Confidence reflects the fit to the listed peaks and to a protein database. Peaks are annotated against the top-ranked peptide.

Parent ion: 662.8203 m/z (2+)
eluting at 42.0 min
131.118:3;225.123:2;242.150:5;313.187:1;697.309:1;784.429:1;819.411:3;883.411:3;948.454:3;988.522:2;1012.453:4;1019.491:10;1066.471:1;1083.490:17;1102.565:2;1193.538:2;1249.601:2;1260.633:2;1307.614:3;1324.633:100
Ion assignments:
mz,ion
1324.633,parent
1083.490,y10
1019.491,y10-CH4SO
242.150,b2
1012.453,y9
883.411,y8
948.454,y9-CH4SO
819.411,y8-CH4SO
1249.601,b11
988.522,b9
1102.565,b10
225.123,b2-NH3
1193.538,y11-H2O
697.309,y6
784.429,b7
1066.471,y10-NH3
313.187,b3
Match: LQAESVRGFNM[Oxidation]G
Confidence: very strong
Competing matches: -
Monoisotopic mass: 1323.6241 Da
Mass error: +1.4 ppm
From protein: Tyrosine-protein phosphatase non-receptor type 13 (PTPN13, Q12923)
Protein positions: 893-904
Precursor neutral mass: 1323.626 Da
Order not fixed by the main ion series: L1-Q2, S5-V6, G8-F9

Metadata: The specimen is from Homo sapiens. Recorded for this sample: run type: fraction series; strain: SK-N-MC expressing HLA-A*02:01; material: cells; health: Ewing sarcoma; treatment: untreated; extract: HLA class I peptides (bb7.2 immunoprecipitation); fraction: 8. Digestion enzyme: none used. For these measurements the instrument was Orbitrap Fusion.